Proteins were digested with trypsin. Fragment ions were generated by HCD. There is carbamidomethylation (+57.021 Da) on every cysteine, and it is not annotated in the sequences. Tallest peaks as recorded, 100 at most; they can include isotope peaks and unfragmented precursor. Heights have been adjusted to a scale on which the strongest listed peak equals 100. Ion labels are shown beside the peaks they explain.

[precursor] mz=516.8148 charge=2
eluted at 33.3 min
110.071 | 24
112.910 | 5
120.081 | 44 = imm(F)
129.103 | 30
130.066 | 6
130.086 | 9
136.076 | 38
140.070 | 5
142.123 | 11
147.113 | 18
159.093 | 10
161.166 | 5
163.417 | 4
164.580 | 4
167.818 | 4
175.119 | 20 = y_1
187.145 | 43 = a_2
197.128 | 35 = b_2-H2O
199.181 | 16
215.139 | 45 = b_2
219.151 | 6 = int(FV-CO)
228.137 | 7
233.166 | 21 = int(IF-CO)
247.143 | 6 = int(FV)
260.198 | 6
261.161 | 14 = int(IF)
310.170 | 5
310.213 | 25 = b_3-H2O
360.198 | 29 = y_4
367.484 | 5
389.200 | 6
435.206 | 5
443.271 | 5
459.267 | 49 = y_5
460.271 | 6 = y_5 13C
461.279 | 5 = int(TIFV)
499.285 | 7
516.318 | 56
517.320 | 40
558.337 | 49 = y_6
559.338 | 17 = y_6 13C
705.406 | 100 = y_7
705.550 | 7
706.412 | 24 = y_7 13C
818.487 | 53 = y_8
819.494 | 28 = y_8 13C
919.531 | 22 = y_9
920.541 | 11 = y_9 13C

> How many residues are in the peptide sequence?
10 amino acid residues.

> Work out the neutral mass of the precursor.
The calculation (m/z − 1.00728) × 2 returns 1031.615 Da.

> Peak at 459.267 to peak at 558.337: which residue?
The gap comes to 99.070. The residue that fits is valine (V), residue mass 99.068.

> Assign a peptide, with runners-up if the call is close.
ITIFVVGAGR [firm]

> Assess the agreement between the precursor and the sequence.
The theoretical value, m/z 516.8137, yields a relative error of +2.2 ppm.

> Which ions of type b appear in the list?
b2.

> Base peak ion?
mz=705.406; ion=y_7; description=the last 7 residues (FVVGAGR), charge 1+

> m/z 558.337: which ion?
What appears at m/z 558.337 is y_6, namely the last 6 residues (VVGAGR), charge 1+.